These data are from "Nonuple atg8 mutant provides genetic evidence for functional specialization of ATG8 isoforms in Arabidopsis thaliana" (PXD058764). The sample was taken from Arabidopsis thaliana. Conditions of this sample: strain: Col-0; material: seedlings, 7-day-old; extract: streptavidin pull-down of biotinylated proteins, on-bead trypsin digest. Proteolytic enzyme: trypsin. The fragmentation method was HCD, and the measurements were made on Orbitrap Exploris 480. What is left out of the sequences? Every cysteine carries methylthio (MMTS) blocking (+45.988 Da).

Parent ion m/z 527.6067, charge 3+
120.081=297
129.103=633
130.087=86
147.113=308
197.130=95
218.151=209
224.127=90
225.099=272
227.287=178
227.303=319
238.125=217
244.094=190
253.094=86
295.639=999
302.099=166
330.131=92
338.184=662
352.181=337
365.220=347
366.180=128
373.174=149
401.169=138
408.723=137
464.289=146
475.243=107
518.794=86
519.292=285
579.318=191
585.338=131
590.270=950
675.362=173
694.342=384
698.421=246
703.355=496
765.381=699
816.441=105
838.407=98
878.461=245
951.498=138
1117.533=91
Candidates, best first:
- SHLHDLLADDVFAK (confident, 99%)
Chemical formula: C71H109N19O22
Precursor mass error: -0.7 ppm
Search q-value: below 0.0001
Order taken from the database: S1-H2
Fragment assignments: 120.081: F immonium | 129.103: y1-H2O | 130.087: y1-NH3 | 147.113: y1 | 218.151: y2 | 225.099: b2 | 238.125: b4^2 | 253.094: internal-HD | 295.639: b5^2 | 302.099: internal-ADD | 330.131: internal-DDV | 338.184: b3 | 352.181: b6^2 | 365.220: y3 | 366.180: internal-LHD | 401.169: internal-ADDV | 408.723: b7^2 | 464.289: y4 | 475.243: b4 | 579.318: y5 | 590.270: b5 | 675.362: a6 | 694.342: y6 | 703.355: b6 | 765.381: y7 | 816.441: b7 | 878.461: y8 | 1117.533: b10